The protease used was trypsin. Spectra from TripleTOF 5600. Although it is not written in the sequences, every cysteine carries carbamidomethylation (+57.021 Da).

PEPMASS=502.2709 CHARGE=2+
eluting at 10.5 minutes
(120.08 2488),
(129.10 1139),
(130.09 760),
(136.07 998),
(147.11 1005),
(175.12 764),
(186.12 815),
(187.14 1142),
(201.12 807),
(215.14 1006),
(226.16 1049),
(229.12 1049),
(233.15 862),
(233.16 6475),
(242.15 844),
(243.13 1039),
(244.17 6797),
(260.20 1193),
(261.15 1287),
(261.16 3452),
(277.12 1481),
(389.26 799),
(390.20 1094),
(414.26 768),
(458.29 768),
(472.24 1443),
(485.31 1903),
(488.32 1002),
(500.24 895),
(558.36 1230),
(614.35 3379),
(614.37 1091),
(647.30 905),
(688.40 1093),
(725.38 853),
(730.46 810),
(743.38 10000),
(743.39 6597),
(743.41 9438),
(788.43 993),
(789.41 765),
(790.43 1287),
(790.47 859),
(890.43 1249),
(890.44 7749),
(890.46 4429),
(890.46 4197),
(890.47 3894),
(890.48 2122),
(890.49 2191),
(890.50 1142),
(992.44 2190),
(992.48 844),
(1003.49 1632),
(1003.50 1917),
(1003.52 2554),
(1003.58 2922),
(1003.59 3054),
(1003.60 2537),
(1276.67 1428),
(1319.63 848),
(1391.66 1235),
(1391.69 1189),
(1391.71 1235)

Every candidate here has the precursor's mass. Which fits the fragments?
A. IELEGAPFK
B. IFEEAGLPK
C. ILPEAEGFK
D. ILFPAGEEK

B, which is IFEEAGLPK. Matching the b and y ions to the spectrum gives 3 for A, 10 for B, 2 for C and 2 for D.

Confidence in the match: good, 90%
Assigned peaks: 120.08 Imm-F, 130.09 y1-NH3, 147.11 y1, 233.16 a2, 244.17 y2, 261.15 b2, 390.20 b3, 414.26 y4, 485.31 y5, 614.35 y6, 647.30 b6, 725.38 y7-H2O, 743.39 y7, 890.46 y8